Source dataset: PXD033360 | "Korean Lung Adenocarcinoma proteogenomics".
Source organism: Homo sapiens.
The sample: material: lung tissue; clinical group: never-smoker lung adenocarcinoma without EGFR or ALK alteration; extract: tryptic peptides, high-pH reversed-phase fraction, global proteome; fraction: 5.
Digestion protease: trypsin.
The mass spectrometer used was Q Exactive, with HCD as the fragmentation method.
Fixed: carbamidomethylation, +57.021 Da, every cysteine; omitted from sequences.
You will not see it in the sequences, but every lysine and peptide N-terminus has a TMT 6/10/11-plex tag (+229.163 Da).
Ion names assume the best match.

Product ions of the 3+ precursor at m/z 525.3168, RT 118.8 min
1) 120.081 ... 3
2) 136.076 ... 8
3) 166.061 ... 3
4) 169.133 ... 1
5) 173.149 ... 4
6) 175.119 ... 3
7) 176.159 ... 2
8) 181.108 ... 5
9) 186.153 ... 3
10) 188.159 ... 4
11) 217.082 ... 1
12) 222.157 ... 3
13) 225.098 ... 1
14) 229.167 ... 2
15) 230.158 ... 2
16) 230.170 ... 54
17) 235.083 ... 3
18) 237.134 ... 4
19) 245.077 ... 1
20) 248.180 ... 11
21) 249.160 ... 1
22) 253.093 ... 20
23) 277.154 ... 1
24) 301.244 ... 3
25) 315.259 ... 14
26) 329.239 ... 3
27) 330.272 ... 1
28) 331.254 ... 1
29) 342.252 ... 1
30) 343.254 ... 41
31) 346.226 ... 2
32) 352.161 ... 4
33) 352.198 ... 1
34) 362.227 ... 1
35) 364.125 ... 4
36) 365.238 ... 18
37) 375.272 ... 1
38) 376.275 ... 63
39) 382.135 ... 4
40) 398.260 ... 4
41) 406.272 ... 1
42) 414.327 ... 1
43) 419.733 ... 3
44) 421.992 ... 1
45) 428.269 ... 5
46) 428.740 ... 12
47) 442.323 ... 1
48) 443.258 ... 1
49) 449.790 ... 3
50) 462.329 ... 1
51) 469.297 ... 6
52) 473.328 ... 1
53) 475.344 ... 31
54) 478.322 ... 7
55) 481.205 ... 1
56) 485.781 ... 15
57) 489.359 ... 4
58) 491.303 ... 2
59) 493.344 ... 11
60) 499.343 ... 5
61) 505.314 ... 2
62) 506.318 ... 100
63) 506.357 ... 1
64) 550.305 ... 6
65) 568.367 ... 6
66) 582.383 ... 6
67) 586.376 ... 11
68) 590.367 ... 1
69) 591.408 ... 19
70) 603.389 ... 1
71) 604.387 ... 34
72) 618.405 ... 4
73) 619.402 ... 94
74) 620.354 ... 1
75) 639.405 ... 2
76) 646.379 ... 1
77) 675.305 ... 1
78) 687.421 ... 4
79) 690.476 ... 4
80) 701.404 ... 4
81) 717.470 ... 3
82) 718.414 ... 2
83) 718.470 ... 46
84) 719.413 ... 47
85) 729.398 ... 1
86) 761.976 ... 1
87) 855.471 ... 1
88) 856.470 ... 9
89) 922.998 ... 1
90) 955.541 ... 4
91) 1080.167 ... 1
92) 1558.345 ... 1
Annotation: y1 +K = 376.28; y2 +V = 475.34; y3 +E = 604.39; y4 +D = 719.41; y5 +H = 856.47; y5 2+ = 428.74; y6 +V = 955.54; b1 +I = 343.25; b2 +Y = 506.32; b3 +I = 619.40; b4 +V = 718.47; b5 2+ +H = 428.27; b6 2+ +D = 485.78; b7 2+ +E = 550.31; y3-H2O = 586.38; y4-H2O = 701.40; y5-H2O 2+ = 419.73; a1 = 315.26; a2 = 478.32; a3 = 591.41; a4 = 690.48; int(DE-CO) = 217.08; int(HD-CO) = 225.10; int(VH) = 237.13; int(DE) = 245.08; int(YI-CO) = 249.16; int(HD) = 253.09; int(YI) = 277.15; int(VHD) = 352.16; int(HDE-H2O) = 364.13; int(HDE) = 382.14; int(VHDE) = 481.21; Y immonium = 136.08; intact tag = 230.17
Interpretation: IYIVHDEVK
ID confidence: 99%
Modified residues: only the fixed ones
Molecular formula: C68[13C]8H122N14[15N]2O19
Matched intensity: 80%
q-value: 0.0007
Organism: Homo sapiens
Observed mass: 1572.929 Da